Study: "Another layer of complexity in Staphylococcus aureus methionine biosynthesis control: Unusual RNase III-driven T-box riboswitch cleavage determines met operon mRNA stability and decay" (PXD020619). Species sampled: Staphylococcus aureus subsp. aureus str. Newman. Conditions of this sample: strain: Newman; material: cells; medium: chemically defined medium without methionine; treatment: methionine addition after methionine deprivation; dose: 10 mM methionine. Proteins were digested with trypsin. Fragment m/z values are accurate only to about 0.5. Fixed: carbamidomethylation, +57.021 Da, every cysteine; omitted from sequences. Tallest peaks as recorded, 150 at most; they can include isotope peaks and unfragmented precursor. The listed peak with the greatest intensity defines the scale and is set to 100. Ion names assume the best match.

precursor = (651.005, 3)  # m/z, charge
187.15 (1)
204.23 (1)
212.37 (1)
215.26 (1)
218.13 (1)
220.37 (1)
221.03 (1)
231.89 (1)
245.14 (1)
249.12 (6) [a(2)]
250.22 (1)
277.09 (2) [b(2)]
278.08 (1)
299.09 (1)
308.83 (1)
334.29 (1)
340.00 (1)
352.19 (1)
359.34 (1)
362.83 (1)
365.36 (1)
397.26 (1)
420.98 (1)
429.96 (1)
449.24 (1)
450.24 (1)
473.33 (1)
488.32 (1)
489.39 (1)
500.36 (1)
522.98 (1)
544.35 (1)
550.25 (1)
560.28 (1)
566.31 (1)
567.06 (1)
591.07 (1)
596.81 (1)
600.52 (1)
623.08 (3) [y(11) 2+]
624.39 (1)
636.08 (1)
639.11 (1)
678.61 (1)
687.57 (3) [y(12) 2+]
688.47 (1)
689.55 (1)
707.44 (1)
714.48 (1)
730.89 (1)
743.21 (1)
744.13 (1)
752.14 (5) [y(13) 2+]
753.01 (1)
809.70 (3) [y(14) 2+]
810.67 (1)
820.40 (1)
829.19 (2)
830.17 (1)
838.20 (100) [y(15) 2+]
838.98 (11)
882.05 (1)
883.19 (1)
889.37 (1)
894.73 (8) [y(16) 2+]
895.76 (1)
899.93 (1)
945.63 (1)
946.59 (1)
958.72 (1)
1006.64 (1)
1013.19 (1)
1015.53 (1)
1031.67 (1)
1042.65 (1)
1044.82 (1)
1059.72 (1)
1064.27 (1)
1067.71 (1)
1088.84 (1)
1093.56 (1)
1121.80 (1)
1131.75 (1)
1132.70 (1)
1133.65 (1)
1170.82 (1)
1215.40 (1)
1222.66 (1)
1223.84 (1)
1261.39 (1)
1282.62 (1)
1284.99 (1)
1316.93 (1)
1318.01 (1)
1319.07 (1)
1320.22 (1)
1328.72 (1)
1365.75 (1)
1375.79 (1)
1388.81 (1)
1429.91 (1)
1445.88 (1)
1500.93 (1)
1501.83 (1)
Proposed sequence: YLGDEEISVSELKEAIR
Reliability: high, 90%
Modified residues: none | Monoisotopic mass: 1949.9946 Da | Backbone bonds with an ion: 6 of 16 | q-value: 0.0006 | Neutral mass: 1949.993 Da | Stretches of unproven order: I7-R17